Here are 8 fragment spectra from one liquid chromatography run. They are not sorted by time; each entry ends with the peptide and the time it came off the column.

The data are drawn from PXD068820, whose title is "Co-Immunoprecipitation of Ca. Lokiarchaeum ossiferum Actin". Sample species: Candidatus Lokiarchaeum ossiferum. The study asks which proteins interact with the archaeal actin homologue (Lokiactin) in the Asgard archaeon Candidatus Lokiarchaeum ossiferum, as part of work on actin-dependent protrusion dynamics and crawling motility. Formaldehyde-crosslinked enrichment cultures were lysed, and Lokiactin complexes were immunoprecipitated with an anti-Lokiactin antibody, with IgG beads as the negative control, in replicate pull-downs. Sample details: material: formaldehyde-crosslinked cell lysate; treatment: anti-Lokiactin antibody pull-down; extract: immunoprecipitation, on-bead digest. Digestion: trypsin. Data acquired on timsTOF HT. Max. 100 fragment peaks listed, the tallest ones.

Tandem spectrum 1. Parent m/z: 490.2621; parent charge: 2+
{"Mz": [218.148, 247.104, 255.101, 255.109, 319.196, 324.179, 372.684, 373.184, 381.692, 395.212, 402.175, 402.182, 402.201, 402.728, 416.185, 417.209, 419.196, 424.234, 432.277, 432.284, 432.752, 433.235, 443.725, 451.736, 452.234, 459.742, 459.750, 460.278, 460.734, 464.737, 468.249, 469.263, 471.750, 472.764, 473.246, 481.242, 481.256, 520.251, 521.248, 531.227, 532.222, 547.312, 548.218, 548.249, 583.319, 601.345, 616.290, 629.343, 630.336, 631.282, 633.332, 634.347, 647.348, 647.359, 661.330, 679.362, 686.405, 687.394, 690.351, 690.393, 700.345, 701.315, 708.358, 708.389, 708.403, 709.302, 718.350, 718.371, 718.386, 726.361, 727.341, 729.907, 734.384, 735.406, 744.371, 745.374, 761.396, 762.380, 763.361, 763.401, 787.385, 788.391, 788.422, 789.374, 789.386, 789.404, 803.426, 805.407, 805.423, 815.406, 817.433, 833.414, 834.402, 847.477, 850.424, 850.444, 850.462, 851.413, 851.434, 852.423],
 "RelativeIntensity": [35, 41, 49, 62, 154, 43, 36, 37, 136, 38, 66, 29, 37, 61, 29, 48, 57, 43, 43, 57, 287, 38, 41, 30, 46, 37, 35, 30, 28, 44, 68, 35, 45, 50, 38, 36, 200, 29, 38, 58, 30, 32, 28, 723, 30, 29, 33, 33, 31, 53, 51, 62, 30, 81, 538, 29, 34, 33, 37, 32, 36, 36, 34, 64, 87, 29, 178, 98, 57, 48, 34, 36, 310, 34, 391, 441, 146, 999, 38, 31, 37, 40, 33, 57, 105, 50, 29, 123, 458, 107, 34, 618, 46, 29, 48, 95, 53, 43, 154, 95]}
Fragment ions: 218.148 = y2 | 319.196 = y3 | 432.284 = y4 | 708.389 = y6 | 432.752 = y7^2 | 419.196 = b3 | 548.249 = b4 | 661.330 = b5 | 762.380 = b6 | 381.692 = b6^2 | 833.414 = b7 | 417.209 = b7^2 | 690.393 = y6-H2O | 847.477 = y7-NH3 | 424.234 = y7-NH3^2 | 255.109 = b2-NH3 | 402.175 = b3-NH3 | 531.227 = b4-NH3 | 744.371 = b6-H2O | 372.684 = b6-H2O^2 | 373.184 = b6-NH3^2 | 815.406 = b7-H2O | 520.251 = a4 | 633.332 = a5 | 734.384 = a6 | 805.423 = a7 | 481.256 = prec-H2O^2
Proposed sequence: DRFELTAK
Match confidence: confident
RT: 26.5 min

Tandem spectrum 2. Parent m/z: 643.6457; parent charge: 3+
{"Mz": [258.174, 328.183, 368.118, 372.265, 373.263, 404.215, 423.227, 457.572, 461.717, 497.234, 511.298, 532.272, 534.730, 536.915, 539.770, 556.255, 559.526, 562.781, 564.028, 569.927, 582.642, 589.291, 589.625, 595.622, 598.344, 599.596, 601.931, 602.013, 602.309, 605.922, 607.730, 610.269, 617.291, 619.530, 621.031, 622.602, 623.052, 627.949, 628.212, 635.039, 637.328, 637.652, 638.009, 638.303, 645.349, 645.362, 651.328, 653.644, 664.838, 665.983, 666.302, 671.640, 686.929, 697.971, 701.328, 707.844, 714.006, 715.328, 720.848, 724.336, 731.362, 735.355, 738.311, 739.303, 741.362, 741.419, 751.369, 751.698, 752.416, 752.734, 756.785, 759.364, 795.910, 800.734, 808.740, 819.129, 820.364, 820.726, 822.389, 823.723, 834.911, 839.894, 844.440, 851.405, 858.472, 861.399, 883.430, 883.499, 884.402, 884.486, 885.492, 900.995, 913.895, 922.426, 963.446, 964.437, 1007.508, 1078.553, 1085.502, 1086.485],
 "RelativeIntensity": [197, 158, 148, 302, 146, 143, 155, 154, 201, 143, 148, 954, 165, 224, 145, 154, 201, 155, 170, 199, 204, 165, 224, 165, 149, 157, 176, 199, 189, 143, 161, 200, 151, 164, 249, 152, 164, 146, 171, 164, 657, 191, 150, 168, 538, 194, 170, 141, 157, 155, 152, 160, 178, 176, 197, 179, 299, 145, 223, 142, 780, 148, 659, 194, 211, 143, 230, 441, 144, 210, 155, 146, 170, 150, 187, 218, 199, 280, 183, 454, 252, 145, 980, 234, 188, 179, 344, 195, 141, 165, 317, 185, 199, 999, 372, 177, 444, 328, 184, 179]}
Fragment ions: 372.265 = y3 | 602.309 = y5 | 731.362 = y6 | 844.440 = y7 | 1007.508 = y8 | 1078.553 = y9 | 539.770 = y9^2 | 834.911 = y14^2 | 883.430 = y15^2 | 589.291 = y15^3 | 738.311 = b6 | 851.405 = b7 | 922.426 = b8 | 1085.502 = b9 | 651.328 = y11-H2O^2 | 637.652 = prec-H2O^3 | 589.625 = y15^3 iso1
Proposed sequence: YPDSFQLAYLEDDPKK
Match confidence: confident
RT: 46.1 min

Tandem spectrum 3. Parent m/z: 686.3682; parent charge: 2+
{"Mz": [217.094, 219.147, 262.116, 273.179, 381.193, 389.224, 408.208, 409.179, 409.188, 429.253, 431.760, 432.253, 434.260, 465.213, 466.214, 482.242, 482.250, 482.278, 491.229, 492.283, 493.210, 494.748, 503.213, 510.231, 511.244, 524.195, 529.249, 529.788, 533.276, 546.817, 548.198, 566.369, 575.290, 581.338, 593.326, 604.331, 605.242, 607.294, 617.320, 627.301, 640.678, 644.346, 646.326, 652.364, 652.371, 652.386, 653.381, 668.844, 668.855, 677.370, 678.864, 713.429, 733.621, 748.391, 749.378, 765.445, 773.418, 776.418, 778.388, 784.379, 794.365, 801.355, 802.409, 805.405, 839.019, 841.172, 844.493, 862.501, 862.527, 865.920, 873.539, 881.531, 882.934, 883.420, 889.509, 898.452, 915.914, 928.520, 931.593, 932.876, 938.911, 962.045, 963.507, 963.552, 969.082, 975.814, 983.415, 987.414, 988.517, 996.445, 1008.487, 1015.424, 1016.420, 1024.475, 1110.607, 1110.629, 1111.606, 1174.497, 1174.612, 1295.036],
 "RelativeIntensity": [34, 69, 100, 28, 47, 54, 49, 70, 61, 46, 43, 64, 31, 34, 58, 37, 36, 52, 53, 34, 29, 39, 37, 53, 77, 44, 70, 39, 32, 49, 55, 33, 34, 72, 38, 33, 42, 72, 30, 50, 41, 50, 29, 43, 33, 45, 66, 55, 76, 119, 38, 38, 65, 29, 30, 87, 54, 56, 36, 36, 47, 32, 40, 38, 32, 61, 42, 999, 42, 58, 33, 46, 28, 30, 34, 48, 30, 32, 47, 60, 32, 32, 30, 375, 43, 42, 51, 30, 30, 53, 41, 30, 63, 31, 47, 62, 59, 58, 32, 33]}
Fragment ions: 434.260 = y4 | 581.338 = y5 | 652.364 = y6 | 765.445 = y7 | 862.501 = y8 | 431.760 = y8^2 | 963.552 = y9 | 482.278 = y9^2 | 1110.629 = y10 | 262.116 = b2 | 409.188 = b3 | 510.231 = b4 | 607.294 = b5 | 844.493 = y8-H2O | 546.817 = y10-H2O^2 | 604.331 = y11-NH3^2 | 493.210 = b4-NH3 | 381.193 = a3 | 482.242 = a4 | 677.370 = prec-H2O^2 | 429.253 = int(PIAF)
Proposed sequence: FNFTPIAFTSVK
Match confidence: confident
RT: 56.6 min

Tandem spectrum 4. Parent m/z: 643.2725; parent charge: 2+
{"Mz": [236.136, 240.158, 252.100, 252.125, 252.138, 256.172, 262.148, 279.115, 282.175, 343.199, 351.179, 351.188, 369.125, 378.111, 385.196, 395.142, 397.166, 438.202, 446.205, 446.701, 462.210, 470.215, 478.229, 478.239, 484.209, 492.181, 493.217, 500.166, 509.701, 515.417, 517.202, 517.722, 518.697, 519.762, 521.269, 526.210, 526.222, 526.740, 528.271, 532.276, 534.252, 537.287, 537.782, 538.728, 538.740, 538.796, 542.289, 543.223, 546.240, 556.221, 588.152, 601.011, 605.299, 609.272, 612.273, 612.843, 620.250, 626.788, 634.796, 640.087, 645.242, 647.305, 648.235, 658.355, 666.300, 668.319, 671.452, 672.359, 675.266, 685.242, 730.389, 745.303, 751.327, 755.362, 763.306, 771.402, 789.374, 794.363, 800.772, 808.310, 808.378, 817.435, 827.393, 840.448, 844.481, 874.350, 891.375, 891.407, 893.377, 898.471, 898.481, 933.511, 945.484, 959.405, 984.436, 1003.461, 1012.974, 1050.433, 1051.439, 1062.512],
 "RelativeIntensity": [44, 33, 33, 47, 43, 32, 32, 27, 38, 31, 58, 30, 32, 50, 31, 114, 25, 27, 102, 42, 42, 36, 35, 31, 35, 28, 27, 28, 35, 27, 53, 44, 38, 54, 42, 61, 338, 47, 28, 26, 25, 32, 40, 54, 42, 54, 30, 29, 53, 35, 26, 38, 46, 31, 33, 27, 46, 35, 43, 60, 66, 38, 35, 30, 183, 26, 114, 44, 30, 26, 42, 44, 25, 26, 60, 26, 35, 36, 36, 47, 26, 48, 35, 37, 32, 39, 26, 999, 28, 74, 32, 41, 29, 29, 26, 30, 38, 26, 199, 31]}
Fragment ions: 478.229 = y4 | 609.272 = y5 | 666.300 = y6 | 794.363 = y7 | 891.407 = y8 | 446.205 = y8^2 | 1051.439 = y9 | 526.222 = y9^2 | 395.142 = b3 | 620.250 = b5 | 808.310 = b7 | 543.223 = int(PQGME)
Proposed sequence: AYC[+57.0215]PQGMEMAK
Match confidence: confident
RT: 28.4 min

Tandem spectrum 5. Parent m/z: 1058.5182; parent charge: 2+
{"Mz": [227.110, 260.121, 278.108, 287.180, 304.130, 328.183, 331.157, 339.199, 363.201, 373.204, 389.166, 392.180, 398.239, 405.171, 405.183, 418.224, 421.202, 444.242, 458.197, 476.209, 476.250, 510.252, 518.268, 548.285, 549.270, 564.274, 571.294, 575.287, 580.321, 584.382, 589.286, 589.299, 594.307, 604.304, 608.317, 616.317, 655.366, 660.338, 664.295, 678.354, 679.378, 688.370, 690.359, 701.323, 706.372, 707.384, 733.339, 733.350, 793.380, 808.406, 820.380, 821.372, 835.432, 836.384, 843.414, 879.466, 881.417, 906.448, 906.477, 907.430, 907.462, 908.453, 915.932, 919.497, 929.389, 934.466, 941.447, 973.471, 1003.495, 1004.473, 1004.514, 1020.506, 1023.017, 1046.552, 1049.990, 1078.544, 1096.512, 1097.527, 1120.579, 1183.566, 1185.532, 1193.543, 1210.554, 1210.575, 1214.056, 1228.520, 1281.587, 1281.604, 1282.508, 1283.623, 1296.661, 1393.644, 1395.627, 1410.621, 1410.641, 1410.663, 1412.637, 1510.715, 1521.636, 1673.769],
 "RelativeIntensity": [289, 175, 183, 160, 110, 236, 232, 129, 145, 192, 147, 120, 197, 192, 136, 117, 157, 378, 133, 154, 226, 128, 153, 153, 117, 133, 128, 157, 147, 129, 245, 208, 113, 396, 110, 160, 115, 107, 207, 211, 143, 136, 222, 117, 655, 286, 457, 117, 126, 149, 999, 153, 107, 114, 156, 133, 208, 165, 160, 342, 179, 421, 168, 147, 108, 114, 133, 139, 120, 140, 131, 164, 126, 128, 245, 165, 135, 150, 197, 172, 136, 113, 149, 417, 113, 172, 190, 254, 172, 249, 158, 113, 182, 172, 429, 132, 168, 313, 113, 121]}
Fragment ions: 604.304 = y5 | 733.350 = y6 | 820.380 = y7 | 1096.512 = y9 | 1210.575 = y10 | 1281.604 = y11 | 1410.641 = y12 | 915.932 = y16^2 | 444.242 = b5 | 706.372 = b7 | 835.432 = b8 | 906.448 = b9 | 1020.506 = b10 | 1183.566 = b11 | 1296.661 = b12 | 1193.543 = y10-NH3 | 1393.644 = y12-NH3 | 907.430 = y16-NH3^2 | 339.199 = b4-H2O | 589.299 = b6-H2O | 688.370 = b7-H2O | 1049.990 = prec-NH3^2 | 392.180 = int(YVE)
Proposed sequence: TAIASYVEANYISESDNLR
Match confidence: confident
RT: 49.6 min

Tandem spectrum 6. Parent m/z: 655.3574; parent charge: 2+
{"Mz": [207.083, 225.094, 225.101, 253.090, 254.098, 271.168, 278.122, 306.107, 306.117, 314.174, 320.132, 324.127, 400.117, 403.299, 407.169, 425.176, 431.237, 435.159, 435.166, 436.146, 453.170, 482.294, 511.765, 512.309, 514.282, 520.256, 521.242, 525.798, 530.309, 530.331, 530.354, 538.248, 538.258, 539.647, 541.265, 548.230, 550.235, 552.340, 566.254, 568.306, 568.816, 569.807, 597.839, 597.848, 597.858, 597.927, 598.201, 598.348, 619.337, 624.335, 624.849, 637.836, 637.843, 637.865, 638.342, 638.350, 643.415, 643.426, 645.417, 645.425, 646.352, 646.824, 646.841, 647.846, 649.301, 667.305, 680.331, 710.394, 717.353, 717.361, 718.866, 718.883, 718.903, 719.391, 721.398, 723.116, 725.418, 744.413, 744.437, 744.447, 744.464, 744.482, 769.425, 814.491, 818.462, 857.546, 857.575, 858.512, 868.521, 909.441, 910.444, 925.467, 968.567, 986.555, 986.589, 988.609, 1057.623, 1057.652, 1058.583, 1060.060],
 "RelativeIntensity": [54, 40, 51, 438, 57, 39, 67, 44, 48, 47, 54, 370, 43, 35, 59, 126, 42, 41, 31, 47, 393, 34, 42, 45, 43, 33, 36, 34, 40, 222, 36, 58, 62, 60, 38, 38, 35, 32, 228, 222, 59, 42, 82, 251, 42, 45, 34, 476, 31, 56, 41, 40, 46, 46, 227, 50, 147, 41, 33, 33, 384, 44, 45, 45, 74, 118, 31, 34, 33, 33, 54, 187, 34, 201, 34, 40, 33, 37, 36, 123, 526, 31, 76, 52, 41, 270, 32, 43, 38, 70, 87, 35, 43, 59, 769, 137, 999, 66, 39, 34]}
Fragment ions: 530.331 = y4 | 643.415 = y5 | 744.464 = y6 | 857.546 = y7 | 986.589 = y8 | 1057.623 = y9 | 597.848 = y10^2 | 253.090 = b2 | 324.127 = b3 | 453.170 = b4 | 566.254 = b5 | 667.305 = b6 | 909.441 = b8 | 511.765 = b9^2 | 568.306 = b10^2 | 968.567 = y8-H2O | 306.117 = b3-H2O | 435.159 = b4-H2O | 649.301 = b6-H2O | 225.101 = a2 | 425.176 = a4 | 646.352 = prec-H2O^2 | 646.841 = prec-NH3^2 | 314.174 = int(AEI)
Proposed sequence: DHAEITLEILR
Match confidence: confident
RT: 47.0 min

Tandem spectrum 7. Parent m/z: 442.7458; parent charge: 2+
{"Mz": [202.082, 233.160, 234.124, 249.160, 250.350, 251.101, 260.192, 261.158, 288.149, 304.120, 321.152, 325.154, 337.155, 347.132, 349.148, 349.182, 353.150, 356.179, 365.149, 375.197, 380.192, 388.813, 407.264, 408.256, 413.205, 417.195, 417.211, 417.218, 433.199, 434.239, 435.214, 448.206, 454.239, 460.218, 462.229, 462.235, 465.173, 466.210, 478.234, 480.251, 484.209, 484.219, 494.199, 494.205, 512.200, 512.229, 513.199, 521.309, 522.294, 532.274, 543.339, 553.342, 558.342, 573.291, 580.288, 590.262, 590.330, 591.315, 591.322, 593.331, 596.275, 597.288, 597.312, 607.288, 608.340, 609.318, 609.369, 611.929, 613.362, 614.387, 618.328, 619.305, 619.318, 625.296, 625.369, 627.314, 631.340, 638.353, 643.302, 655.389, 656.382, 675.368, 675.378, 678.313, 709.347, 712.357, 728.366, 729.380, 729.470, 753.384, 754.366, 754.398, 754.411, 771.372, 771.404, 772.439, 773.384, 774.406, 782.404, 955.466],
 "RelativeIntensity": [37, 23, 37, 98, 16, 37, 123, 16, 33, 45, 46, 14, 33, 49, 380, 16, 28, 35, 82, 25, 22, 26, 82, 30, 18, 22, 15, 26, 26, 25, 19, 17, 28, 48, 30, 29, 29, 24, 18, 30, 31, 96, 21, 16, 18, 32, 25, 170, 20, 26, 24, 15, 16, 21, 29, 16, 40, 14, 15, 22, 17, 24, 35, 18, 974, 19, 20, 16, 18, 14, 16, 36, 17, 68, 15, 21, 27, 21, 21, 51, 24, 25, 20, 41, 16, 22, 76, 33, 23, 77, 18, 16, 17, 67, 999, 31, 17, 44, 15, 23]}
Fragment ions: 260.192 = y2 | 407.264 = y3 | 521.309 = y4 | 261.158 = y4^2 | 608.340 = y5 | 771.404 = y6 | 478.234 = b4 | 625.296 = b5 | 590.330 = y5-H2O | 591.315 = y5-NH3 | 753.384 = y6-H2O | 754.366 = y6-NH3 | 460.218 = b4-H2O | 607.288 = b5-H2O | 249.160 = a2 | 434.239 = prec-NH3^2 | 202.082 = int(SN) | 251.101 = int(YS) | 349.148 = int(SNF) | 462.235 = int(SNFL)
Proposed sequence: LYSNFLK
Match confidence: probable
RT: 37.6 min

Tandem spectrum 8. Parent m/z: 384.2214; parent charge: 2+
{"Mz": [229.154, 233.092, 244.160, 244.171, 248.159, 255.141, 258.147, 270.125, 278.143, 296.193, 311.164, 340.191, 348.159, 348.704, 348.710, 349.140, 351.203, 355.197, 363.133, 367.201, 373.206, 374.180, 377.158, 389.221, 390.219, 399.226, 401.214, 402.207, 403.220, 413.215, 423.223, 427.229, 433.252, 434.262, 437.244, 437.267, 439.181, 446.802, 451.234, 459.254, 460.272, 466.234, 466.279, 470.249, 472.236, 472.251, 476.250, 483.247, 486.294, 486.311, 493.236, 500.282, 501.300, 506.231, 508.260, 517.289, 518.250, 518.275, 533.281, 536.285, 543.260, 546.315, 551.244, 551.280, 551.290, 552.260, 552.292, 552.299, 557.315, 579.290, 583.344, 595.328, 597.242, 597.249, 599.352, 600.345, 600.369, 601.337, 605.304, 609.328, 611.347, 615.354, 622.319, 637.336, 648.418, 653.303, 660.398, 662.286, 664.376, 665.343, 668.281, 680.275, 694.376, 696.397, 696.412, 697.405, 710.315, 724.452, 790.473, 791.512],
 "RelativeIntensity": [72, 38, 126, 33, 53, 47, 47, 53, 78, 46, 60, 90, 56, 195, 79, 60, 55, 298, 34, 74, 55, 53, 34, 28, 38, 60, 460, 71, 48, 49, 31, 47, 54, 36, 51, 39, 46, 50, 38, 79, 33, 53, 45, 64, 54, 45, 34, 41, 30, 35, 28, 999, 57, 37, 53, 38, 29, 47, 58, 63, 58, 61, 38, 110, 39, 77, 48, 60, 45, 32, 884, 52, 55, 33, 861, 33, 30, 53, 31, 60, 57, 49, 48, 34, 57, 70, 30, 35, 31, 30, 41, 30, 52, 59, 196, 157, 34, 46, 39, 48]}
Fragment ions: 401.214 = y3 | 500.282 = y4 | 599.352 = y5 | 696.397 = y6 | 348.704 = y6^2 | 483.247 = y4-NH3 | 340.191 = y6-NH3^2
Proposed sequence: APVVPER
Match confidence: probable
RT: 20.1 min